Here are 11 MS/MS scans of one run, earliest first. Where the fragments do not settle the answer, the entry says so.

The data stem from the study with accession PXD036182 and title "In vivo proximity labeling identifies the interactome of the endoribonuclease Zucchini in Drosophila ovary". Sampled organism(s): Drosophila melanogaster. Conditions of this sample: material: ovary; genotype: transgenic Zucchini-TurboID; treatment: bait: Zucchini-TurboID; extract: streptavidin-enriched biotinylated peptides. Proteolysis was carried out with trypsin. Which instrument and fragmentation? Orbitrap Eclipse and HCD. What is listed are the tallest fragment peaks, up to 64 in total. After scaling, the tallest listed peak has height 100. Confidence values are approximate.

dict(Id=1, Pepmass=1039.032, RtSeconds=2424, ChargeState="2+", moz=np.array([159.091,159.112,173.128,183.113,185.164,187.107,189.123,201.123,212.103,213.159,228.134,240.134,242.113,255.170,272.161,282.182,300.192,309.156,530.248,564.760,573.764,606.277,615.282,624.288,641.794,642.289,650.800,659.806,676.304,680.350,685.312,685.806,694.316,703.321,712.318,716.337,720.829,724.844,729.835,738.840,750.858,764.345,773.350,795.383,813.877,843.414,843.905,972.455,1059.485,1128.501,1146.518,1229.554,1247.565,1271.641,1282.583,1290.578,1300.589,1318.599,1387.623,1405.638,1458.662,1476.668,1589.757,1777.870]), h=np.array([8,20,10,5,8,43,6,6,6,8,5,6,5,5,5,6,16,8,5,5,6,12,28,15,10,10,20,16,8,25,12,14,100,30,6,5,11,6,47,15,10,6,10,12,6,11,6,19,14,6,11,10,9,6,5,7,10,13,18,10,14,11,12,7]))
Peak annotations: 189.123 y(2) +VA | 1777.870 y(16) | 187.107 b(2) +SV | 300.192 b(3) +L | 1271.641 b(10) | 282.182 b(3)-H2O | 843.905 b(15)-H2O^2+ | 159.112 a(2) | 159.091 imm(W)
Assignment: SVLPPNWK[Carbamidomethyl]YESSTASALVA
Est. probability: 30%

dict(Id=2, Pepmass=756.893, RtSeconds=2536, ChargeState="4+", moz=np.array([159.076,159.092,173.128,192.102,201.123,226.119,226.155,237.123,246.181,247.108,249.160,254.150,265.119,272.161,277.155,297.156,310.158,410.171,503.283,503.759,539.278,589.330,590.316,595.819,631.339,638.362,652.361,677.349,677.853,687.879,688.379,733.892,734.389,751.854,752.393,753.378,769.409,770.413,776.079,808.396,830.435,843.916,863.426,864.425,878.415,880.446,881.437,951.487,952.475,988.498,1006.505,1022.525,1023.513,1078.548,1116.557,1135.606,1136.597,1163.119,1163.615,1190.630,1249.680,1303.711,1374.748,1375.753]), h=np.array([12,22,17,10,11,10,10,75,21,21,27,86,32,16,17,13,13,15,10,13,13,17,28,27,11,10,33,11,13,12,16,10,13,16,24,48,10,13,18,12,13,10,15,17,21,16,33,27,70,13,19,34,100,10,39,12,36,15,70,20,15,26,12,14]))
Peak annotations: 246.181 y(2) +VK | 503.283 y(5) +GAQ[Deamidated] | 590.316 y(6) +S | 753.378 y(7) +Y | 881.437 y(8) +Q | 952.475 y(9) +A | 1023.513 y(10) +A | 1136.597 y(11) +I | 1249.680 y(12) +L | 1163.615 y(21)^2+ | 776.079 y(21)^3+ | 830.435 y(22)^3+ +Y | 159.076 b(2) +GT | 272.161 b(3) +L | 863.426 y(8)-H2O | 254.150 b(3)-H2O | 843.916 b(14)-H2O^2+ | 752.393 p-H2O^4+ | 237.123 int(YT-CO) | 247.108 int(YT-H2O) | 249.160 int(LY-CO) | 265.119 int(YT) | 277.155 int(LY)
Assignment: GTLYTYPENFRAYKALIAAQYSGAQ[Deamidated]VK
Est. probability: 90%
Chemical formula: C140H210N34O41
Intensity explained: 55%
Backbone bonds with an ion: 13 of 26
Protein match: Elongation factor 1-gamma (eEF1gamma, Q9NJH0)

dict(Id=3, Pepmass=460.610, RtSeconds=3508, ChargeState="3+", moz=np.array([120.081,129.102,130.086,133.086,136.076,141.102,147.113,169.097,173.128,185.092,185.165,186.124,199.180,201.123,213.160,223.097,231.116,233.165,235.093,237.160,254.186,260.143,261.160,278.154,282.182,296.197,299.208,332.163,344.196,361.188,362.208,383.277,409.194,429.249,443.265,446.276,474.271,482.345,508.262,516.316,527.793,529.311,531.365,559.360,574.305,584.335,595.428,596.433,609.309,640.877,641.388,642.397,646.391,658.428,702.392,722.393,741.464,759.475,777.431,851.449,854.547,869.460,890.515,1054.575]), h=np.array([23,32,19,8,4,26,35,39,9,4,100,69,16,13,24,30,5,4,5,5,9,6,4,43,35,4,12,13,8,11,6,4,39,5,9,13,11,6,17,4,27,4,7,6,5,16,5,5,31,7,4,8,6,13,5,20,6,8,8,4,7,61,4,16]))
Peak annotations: 147.113 y(1) +K | 278.154 y(2) +M | 409.194 y(3) +M | 508.262 y(4) +V | 609.309 y(5) +T | 722.393 y(6) +L | 869.460 y(7) +F | 1054.575 y(8) +K[Carbamidomethyl] | 527.793 y(8)^2+ | 584.335 y(9)^2+ +I | 640.877 y(10)^2+ +I | 213.160 b(2) +VI | 658.428 b(5) +IK[Carbamidomethyl]F | 129.102 y(1)-H2O | 130.086 y(1)-NH3 | 260.143 y(2)-H2O | 851.449 y(7)-H2O | 854.547 b(7)-H2O | 185.165 a(2) | 173.128 int(TV-CO) | 201.123 int(TV) | 231.116 int(VM) | 233.165 int(FL-CO) | 261.160 int(FL) | 299.208 int(IK[Carbamidomethyl]) | 332.163 int(TVM) | 344.196 int(FLT-H2O) | 362.208 int(FLT) | 446.276 int(IK[Carbamidomethyl]F) | 559.360 int(IIK[Carbamidomethyl]F) | 120.081 imm(F)
Assignment: VIIK[Carbamidomethyl]FLTVMMK
Est. probability: 90%
Chemical formula: C65H114N14O14S2
Intensity explained: 63%
Backbone bonds with an ion: 10 of 10

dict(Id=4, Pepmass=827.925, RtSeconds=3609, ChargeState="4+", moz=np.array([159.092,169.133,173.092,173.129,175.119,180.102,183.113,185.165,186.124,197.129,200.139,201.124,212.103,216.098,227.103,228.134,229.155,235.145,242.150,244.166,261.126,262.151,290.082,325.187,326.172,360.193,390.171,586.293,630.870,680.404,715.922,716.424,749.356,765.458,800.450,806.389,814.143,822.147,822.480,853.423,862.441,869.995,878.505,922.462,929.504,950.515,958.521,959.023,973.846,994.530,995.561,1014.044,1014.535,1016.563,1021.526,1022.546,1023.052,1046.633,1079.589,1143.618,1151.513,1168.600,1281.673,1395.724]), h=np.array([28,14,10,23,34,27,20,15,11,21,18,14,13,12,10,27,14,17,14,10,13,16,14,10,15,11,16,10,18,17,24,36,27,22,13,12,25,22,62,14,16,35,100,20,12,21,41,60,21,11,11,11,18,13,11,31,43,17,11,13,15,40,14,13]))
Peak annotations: 175.119 y(1) +R | 244.166 y(3)^2+ +RR | 630.870 y(11)^2+ | 680.404 y(12)^2+ +V | 715.922 y(13)^2+ +A | 765.458 y(14)^2+ +V | 878.505 y(16)^2+ +PE | 958.521 y(17)^2+ +C[Carbamidomethyl] | 1022.546 y(18)^2+ +Q | 1143.618 y(20)^2+ +EI | 261.126 b(2) +LM[Oxidation] | 390.171 b(3) +E | 586.293 b(5) +PV | 749.356 b(6) +Y | 862.441 b(7) +L | 1151.513 b(9) +C[Carbamidomethyl]E | 869.995 y(16)-NH3^2+ | 1014.044 y(18)-NH3^2+ | 197.129 b(2)-CH4SO | 326.172 b(3)-CH4SO | 228.134 int(AVG) | 360.193 int(PVY) | 716.424 y(13)^2+ M+1 | 959.023 y(17)^2+ M+1 | 1023.052 y(18)^2+ M+1
Assignment: LM[Oxidation]EPVYLC[Carbamidomethyl]EIQC[Carbamidomethyl]PEVAVGGIYGVLNRRR with an M+1 precursor
Est. probability: 99%
Chemical formula: C144H235N41O42S3
Intensity explained: 49%
Backbone bonds with an ion: 16 of 27
Protein match: Eukaryotic translation elongation factor 2 (eEF2, P13060)

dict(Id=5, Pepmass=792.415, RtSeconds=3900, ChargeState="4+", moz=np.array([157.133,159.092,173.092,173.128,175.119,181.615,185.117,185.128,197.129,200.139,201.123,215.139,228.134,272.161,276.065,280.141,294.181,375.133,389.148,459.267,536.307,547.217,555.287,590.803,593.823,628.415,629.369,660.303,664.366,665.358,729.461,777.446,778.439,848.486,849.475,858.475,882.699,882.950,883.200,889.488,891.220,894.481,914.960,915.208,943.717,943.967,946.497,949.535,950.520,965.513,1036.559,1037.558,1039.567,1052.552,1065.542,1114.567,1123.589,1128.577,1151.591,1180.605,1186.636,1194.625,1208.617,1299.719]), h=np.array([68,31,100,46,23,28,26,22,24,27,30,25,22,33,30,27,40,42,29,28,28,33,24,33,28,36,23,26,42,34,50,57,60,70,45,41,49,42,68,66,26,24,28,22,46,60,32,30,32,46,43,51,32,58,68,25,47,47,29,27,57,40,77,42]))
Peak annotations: 294.181 y(2) +FK | 536.307 y(4) +EL | 665.358 y(5) +Q[Deamidated] | 778.439 y(6) +I | 849.475 y(7) +A | 950.520 y(8) +T | 1037.558 y(9) +S | 1151.591 y(10) +N | 1208.617 y(11) +G | 173.092 b(2) +TA | 272.161 b(3) +V | 547.217 b(5) +C[Carbamidomethyl]D | 660.303 b(6) +I | 1180.605 b(11) | 590.803 b(11)^2+ | 1065.542 b(20)^2+ | 914.960 b(17)-NH3^2+ | 375.133 int(VC[Carbamidomethyl]D) | 389.148 int(C[Carbamidomethyl]DI)
Assignment: TAVC[Carbamidomethyl]DIPPRGLKMSATFIGNSTAIQ[Deamidated]ELFK
Est. probability: 60%
Alternative assignments: TAVC[Carbamidomethyl]DIPPRGLKMSATFIGN[Deamidated]STAIQELFK - 25%
These differ only in where the modification sits.

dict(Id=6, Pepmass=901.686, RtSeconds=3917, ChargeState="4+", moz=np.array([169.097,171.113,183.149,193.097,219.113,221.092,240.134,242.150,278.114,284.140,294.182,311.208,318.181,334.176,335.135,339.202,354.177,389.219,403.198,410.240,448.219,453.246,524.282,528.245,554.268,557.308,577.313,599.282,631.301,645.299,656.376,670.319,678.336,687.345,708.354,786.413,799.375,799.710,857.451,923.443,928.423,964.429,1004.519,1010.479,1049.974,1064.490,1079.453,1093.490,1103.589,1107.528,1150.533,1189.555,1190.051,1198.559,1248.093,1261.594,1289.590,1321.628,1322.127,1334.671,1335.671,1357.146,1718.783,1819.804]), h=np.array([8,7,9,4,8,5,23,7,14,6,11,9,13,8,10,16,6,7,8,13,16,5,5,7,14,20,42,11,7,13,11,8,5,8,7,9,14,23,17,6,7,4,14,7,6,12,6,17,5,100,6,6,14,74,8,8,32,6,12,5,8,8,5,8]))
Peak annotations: no assignments
Assignment: no confident match

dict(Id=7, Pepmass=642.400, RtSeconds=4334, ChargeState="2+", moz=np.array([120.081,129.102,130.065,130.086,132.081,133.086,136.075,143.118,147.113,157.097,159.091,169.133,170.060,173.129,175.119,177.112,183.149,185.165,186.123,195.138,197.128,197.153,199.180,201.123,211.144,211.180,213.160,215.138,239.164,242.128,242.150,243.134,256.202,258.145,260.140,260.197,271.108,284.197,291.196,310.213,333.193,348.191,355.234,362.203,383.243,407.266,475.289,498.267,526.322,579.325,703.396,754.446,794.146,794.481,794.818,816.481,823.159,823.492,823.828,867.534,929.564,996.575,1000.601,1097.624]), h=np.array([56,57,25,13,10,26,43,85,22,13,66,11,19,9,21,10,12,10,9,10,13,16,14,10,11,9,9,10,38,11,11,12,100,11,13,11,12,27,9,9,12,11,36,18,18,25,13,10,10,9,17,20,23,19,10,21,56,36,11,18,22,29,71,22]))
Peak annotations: 147.113 y(1) +K | 362.203 y(3) +SQ | 475.289 y(4) +L | 703.396 y(6) +EV | 816.481 y(7) +I | 929.564 y(8) +L | 1000.601 y(9) +A | 284.197 b(2) +[Carbamidomethyl]-LI | 355.234 b(3) +A | 129.102 y(1)-H2O | 130.086 y(1)-NH3 | 258.145 y(2)-NH3 | 143.118 a(1) | 256.202 a(2)
Assignment: [Carbamidomethyl]-LIALIEVLSQK
Est. probability: 65%

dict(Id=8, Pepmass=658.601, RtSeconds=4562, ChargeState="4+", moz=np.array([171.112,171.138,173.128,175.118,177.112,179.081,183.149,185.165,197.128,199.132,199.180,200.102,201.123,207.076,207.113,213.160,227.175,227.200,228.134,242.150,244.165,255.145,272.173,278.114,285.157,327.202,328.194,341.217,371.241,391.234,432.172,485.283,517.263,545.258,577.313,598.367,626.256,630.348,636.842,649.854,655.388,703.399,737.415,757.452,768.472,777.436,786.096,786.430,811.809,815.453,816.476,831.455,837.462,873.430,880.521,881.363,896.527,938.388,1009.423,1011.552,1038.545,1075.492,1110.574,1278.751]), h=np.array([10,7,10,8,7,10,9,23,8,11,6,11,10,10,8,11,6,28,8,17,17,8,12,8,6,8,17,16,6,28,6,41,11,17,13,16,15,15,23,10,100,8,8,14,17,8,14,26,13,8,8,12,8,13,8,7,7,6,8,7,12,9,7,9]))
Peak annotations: 175.118 y(1) +R | 272.173 y(2) +P | 371.241 y(3) +V | 485.283 y(4) +N | 598.367 y(5) +I | 655.388 y(6) +G | 328.194 y(6)^2+ | 768.472 y(7) +I | 896.527 y(9) +GA | 1011.552 y(10) +D | 213.160 b(2) +VI | 341.217 b(3) +Q | 255.145 y(2)-NH3 | 737.415 b(7)-H2O | 837.462 b(8)-NH3 | 185.165 a(2) | 200.102 int(GAA) | 228.134 int(AVG) | 242.150 int(GAI) | 285.157 int(GIN) | 327.202 int(INV)
Assignment: VIQLETAVGAAMKC[Carbamidomethyl]FDGAIGINVPR with an M+1 precursor
Est. probability: 90%
Chemical formula: C115H192N32O34S2
Intensity explained: 42%
Backbone bonds with an ion: 11 of 24

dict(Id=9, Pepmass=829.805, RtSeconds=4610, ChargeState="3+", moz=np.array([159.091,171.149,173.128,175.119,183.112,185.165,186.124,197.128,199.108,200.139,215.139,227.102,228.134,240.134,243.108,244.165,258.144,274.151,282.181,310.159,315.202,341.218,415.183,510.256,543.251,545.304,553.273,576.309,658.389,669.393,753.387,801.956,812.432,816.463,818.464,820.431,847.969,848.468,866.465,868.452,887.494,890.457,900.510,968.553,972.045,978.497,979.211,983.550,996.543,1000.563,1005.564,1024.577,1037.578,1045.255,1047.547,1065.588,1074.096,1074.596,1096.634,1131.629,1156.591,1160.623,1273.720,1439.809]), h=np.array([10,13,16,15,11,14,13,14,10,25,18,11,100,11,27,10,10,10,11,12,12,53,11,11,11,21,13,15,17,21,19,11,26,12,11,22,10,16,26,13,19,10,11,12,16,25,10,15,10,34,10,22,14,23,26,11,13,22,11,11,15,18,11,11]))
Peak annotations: 658.389 y(6) | 900.510 y(8) +EL | 1047.547 y(9) +M[Oxidation] | 1160.623 y(10) +I | 1273.720 y(11) +L | 1000.563 y(20)^2+ | 1074.096 y(21)^2+ +F | 228.134 b(2) +[Carbamidomethyl]-IG | 341.218 b(3) +L | 545.304 b(5) +FG | 972.045 b(19)^2+ | 983.550 y(9)-CH4SO | 1096.634 y(10)-CH4SO | 1065.588 y(21)-NH3^2+ | 868.452 b(10)-H2O | 996.543 b(11)-H2O | 200.139 a(2) | 243.108 int(GGAG) | 1074.596 y(21)^2+ M+1
Assignment: [Carbamidomethyl]-IGLFGGAGVGKTVLIM[Oxidation]ELINNVAK
Est. probability: 40%

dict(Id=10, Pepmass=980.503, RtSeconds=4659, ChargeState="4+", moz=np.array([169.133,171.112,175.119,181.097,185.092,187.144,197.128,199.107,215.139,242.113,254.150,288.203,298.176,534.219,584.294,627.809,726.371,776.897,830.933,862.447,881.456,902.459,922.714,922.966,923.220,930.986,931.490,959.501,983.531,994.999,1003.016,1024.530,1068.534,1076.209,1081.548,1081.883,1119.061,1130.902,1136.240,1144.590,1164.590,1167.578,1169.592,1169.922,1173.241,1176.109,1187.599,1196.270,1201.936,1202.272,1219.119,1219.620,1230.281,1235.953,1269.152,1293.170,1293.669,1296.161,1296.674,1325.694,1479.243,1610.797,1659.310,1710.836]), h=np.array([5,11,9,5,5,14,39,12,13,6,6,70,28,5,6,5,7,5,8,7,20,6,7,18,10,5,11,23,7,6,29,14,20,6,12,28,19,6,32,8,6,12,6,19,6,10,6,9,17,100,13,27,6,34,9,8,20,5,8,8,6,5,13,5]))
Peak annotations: 175.119 y(1) +R | 288.203 y(2) +L | 983.531 y(9) | 830.933 y(14)^2+ | 881.456 y(15)^2+ +T | 930.986 y(16)^2+ +V | 959.501 y(17)^2+ +G | 1003.016 y(18)^2+ +S | 1068.534 y(19)^2+ +M | 1119.061 y(20)^2+ +T | 1219.119 y(22)^2+ +SL | 1479.243 y(26)^2+ | 1081.548 y(29)^3+ +GDL | 1169.592 y(31)^3+ +TY | 1201.936 y(32)^3+ +P | 215.139 b(2) +LT | 197.128 b(2)-H2O | 298.176 b(3)-H2O | 187.144 a(2) | 534.219 int(PTYGD) | 931.490 y(16)^2+ M+1 | 1081.883 y(29)^3+ M+1 | 1169.922 y(31)^3+ M+1 | 1219.620 y(22)^2+ M+1
Assignment: LTTPTYGDLNH[Carbamidomethyl]LVSLTMSGVTTC[Carbamidomethyl]LRFPGQLNADLR
Est. probability: 30%

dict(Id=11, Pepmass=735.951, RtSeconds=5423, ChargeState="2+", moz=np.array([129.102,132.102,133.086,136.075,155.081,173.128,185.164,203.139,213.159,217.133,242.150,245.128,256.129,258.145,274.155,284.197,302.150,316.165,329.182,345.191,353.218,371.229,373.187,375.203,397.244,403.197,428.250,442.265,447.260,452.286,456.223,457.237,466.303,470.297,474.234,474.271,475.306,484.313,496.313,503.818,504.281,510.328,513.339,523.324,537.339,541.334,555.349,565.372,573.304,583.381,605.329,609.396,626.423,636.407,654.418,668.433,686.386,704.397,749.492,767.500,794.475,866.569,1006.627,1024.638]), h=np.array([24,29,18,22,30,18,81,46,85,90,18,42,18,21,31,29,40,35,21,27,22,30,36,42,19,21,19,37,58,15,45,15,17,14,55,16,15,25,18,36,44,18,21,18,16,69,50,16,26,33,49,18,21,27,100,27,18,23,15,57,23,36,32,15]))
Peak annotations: 132.102 y(1) +L | 203.139 y(2) +A | 447.260 y(4) +PF | 504.281 y(5) +G | 605.329 y(6) +T | 704.397 y(7) +V | 213.159 b(2) +VL | 284.197 b(3) +A | 371.229 b(4) +S | 428.250 b(5) +G | 541.334 b(6) +L | 654.418 b(7) +L | 767.500 b(8) +L | 866.569 b(9) +V | 1024.638 b(11) +TG | 686.386 y(7)-H2O | 353.218 b(4)-H2O | 523.324 b(6)-H2O | 636.407 b(7)-H2O | 749.492 b(8)-H2O | 1006.627 b(11)-H2O | 185.164 a(2) | 513.339 a(6) | 626.423 a(7) | 155.081 int(GP) | 217.133 int(PF-CO) | 245.128 int(PF) | 256.129 int(TGP) | 258.145 int(SGL) | 302.150 int(GPF) | 316.165 int(PFA) | 329.182 int(LASG) | 373.187 int(GPFA) | 403.197 int(TGPF)
Assignment: VLASGLLLVTGPFAL
Est. probability: 99%
Chemical formula: C71H119N15O18
Intensity explained: 63%
Backbone bonds with an ion: 12 of 14
Protein match: Large ribosomal subunit protein eL6 (RpL6, Q9V9W3)